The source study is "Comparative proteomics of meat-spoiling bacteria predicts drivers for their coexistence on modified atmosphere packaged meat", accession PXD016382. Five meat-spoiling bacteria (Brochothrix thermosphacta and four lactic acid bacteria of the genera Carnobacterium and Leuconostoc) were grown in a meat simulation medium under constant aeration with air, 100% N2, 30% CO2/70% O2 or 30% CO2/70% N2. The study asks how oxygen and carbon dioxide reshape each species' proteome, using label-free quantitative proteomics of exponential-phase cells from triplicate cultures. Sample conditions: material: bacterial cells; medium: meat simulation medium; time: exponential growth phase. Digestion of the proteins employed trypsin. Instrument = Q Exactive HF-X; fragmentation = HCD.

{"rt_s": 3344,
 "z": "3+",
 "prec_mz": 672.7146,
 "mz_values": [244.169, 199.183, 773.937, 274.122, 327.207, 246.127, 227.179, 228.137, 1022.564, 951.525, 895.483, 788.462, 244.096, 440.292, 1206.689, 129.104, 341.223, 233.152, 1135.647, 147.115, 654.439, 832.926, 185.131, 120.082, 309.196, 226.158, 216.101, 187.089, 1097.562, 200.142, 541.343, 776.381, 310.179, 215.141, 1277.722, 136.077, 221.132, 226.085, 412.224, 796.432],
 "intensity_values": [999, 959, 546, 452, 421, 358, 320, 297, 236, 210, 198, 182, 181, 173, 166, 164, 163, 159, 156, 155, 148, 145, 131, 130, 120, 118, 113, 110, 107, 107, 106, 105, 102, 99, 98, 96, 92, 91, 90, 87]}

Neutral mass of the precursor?
Multiplying (m/z − 1.00728) by 3 gives a neutral mass of 2015.122 Da.

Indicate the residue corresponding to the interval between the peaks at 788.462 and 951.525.
The distance between the peaks is 163.063, which fits the residue mass of tyrosine (Y), 163.063.

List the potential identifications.
IINEPTAAALAYGLDKLDK
Match probability: 99%
Other possibilities: -

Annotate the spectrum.
y1-H2O	129.104
Imm-Y	136.077
y1	147.115
internal-AL	185.131
a2	199.183
internal-IN-CO	200.142
internal-NE-CO	216.101
internal-NE-H2O	226.085
b2	227.179
internal-IN	228.137
internal-NE	244.096
internal-AAAL	327.207
b3	341.223
internal-PTAAA	412.224
y15 2+	773.937
y7	788.462
y17 2+	895.483
y8	951.525
y9	1022.564
y10	1135.647
y11	1206.689
y12	1277.722

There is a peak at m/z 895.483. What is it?
m/z 895.483 is identified as y17 2+, representing the last 17 residues (NEPTAAALAYGLDKLDK), charge 2+.

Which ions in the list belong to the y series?
y1, y7, y8, y9, y10, y11, y12, y15 and y17.

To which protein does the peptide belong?
Chaperone protein DnaK (dnaK, A0AB35FWL2, Leuconostoc gelidum), residues 143 to 161; number of other genes with the same peptide: 1.

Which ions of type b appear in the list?
b2 and b3.